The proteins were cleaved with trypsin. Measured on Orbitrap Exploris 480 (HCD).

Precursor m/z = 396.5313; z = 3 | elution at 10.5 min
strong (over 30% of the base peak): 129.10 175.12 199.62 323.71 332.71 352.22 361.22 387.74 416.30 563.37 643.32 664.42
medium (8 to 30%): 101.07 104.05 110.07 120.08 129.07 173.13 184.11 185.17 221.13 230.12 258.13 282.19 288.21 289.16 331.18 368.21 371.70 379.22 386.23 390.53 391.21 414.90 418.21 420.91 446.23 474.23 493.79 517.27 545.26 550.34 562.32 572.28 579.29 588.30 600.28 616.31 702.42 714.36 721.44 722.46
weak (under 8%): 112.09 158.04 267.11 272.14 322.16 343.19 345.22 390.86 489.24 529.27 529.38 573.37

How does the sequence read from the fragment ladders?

The precursor has m/z 396.5313 and charge 3+, which gives a neutral mass of 1186.572 Da.

For the y series, read from the C-terminus and start from water plus a proton (19.018):
y1 175.12: +156.10 = R
y2 289.16: +114.04 = N
y3 418.21: +129.05 = E
y4 489.24: +71.03 = A
y5 572.28: +83.04 = T(-18.01)
y6 643.32: +71.04 = A
y7 714.36: +71.04 = A
MH+ - last y ion: 473.22 = a gap, left open

b series, N-terminal end first, starting from the mass of a proton (1.007):
b2 343.19: +342.18 = a gap that could be R + W
b3 474.23: +131.04 = M
b4 545.26: +71.03 = A
b5 616.31: +71.05 = A

From these steps alone: {342.18}MAAT[-18.0106]AENR.

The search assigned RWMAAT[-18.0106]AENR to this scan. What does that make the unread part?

342.18 Da is RW, whose residues add up to 342.180.
The whole peptide comes to 1186.567 Da, against 1186.572 measured.

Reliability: 90%
Identified fragments:
  104.05 Imm-M
  112.09 Imm-R-NH3
  175.12 y(1)
  272.14 y(2)-NH3
  289.16 y(2)
  322.16 y(6)++
  343.19 b(2)
  390.53 precursor-H2O+++
  390.86 precursor-NH3+++
  418.21 y(3)
  446.23 a(3)
  474.23 b(3)
  489.24 y(4)
  517.27 a(4)
  545.26 b(4)
  572.28 y(5)
  616.31 b(5)
  643.32 y(6)
  714.36 y(7)